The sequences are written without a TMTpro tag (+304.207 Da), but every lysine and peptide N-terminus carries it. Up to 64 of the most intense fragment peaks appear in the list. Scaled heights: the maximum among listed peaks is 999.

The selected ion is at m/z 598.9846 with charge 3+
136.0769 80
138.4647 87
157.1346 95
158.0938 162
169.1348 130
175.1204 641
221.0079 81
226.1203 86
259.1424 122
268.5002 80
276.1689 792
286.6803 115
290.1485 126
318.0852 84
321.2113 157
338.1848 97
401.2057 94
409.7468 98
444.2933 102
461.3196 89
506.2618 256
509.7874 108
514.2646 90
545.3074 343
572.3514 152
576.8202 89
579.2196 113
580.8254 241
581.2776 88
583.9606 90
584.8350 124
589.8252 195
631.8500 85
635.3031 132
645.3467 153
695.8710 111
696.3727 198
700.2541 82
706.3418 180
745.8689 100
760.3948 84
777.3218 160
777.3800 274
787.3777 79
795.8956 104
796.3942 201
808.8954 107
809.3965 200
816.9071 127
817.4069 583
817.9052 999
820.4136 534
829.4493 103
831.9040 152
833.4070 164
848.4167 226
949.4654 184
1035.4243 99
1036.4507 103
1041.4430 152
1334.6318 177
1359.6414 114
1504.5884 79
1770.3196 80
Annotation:
276.1689	y2
175.1204	y1
545.3074	b7 2+
777.3800	y7
506.2618	y4
580.8254	b8 2+
848.4167	y8
949.4654	y9
706.3418	y6
1334.6318	y12
158.0938	y1-NH3
645.3467	b9 2+
572.3514	b2-NH3
635.3031	y5
259.1424	y2-NH3
286.6803	b2-NH3 2+
695.8710	b10 2+
509.7874	b6 2+
829.4493	b4-NH3
461.3196	b1
760.3948	b11 2+
Rank 1: RQQETAAAETETR (0.99)
Molecular formula: C66[13C]7H124N22[15N]2O28
Calculated mass: 1793.9192 Da
Intensity explained: 41%
Bond coverage: 10 of 12
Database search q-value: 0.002
Species: Mus musculus
Neutral mass: 1793.932 Da

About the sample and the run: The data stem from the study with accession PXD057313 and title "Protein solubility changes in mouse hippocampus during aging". The sample was prepared from Mus musculus. Experimental condition: run type: fraction series; material: hippocampus; fraction: 10. The digesting enzyme was trypsin. The spectra come from Orbitrap Exploris 480, and fragmentation was by HCD.